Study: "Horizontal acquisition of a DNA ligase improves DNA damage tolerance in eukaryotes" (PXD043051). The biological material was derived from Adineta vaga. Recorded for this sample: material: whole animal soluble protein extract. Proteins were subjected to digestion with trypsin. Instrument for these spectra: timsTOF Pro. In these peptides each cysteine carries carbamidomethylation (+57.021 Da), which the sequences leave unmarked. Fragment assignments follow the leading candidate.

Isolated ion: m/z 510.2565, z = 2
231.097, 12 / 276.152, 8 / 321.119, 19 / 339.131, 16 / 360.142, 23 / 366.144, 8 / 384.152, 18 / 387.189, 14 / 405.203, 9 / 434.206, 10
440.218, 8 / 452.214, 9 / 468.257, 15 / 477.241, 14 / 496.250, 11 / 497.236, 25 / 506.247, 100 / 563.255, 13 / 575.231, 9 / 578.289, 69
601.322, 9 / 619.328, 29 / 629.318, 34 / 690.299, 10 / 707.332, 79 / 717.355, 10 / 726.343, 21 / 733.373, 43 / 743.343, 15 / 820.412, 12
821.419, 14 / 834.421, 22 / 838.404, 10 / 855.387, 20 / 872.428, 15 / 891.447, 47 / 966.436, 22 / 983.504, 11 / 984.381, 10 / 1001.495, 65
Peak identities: {"int(TE)": 231.10, "y2+": 276.15, "int(TEE)": 360.14, "b4-NH3+": 384.15, "y3-H2O+": 387.19, "y3+": 405.20, "b5-H2O+": 496.25, "b5-NH3+": 497.24, "y4+": 506.25, "y5-H2O+": 601.32, "y5+": 619.33, "b7-H2O+": 726.34, "y6+": 733.37, "y7+": 834.42, "b8-H2O+": 855.39, "y8+": 891.45}
Sequences that fit:
* QGTNITEEK (almost certain, 99%)
Modified residues: none
Theoretical neutral mass: 1018.4931 Da
Mass error: +5.2 ppm
Cleavages seen: 7 of 8
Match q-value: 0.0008